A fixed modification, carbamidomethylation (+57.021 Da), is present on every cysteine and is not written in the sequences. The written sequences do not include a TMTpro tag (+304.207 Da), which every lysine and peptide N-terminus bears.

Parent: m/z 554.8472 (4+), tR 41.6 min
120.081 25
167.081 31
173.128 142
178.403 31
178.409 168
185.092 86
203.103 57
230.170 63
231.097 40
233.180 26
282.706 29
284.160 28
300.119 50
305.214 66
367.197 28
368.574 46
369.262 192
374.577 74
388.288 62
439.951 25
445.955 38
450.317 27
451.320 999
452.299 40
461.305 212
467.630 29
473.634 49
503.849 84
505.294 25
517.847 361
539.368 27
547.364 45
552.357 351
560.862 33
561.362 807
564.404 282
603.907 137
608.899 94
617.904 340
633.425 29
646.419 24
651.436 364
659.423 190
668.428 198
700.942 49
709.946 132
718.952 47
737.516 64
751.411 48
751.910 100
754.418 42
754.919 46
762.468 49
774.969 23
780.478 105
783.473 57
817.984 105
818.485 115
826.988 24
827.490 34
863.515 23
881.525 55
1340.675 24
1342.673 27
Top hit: KPSISITTESLK
Assignment confidence: 0.99
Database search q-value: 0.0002
From protein: Apoptotic chromatin condensation inducer in the nucleus (ACIN1, Q9UKV3)
Location: 861-872
Species: Homo sapiens
Measured neutral mass: 2215.360 Da
Order not fixed by the main ion series: P2-S3
Peak labels:
167.081  PS-H2O internal
185.092  PS internal
203.103  TT internal
231.097  TE internal
282.706  y2++
305.214  tag ion
369.262  b1++
451.320  y1
452.299  b3-H2O++
461.305  b3++
517.847  b4++
552.357  b5-H2O++
561.362  b5++
564.404  y2
608.899  b6-H2O++
617.904  b6++
633.425  y3-H2O
651.436  y3
659.423  b7-H2O++
668.428  b7++
709.946  b8-H2O++
718.952  b8++
737.516  b1
762.468  y4-H2O
780.478  y4
783.473  b9++
817.984  b10-H2O++
818.485  b10-H2O++ M+1
826.988  b10++
827.490  b10++ M+1
863.515  y5-H2O
881.525  y5

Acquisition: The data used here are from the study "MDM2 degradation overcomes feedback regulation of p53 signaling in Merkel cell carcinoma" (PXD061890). The material is from Homo sapiens. Digestion enzyme: trypsin. Fragmentation was carried out by HCD, with Orbitrap Fusion Lumos as the instrument.